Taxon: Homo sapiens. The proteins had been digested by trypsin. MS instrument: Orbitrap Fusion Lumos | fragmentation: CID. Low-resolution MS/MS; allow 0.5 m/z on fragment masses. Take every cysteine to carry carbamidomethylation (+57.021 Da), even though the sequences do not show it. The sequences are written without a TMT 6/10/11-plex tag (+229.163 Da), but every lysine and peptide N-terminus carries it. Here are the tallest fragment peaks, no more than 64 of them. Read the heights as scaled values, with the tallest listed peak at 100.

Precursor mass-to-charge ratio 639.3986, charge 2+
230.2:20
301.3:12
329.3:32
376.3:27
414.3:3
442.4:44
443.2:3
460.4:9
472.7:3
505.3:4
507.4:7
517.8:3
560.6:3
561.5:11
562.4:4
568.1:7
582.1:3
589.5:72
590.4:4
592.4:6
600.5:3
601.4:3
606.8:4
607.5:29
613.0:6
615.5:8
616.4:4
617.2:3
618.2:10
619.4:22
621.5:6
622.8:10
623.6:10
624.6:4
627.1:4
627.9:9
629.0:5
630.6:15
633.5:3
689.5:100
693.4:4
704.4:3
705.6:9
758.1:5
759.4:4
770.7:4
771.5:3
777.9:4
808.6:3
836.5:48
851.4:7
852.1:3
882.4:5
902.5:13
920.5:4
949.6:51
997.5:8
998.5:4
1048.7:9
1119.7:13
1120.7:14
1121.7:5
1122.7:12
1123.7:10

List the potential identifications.
VLFPSEK (confidence 99%)

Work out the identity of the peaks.
a1 301.3 | b1 329.3 | y1 376.3 | a2 414.3 | b2 442.4 | b2 isotope 443.2 | y2 505.3 | a3 561.5 | b3 589.5 | b3 isotope 590.4 | y3 592.4 | parent-H2O++ 630.6 | y4 689.5 | y5 836.5 | b6 902.5 | y6 949.6

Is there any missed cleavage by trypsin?
No.

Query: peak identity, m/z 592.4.
mz=592.4; ion=y3; description=the last 3 residues (SEK), charge 1+

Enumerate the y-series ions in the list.
y1, y2, y3, y4, y5 and y6.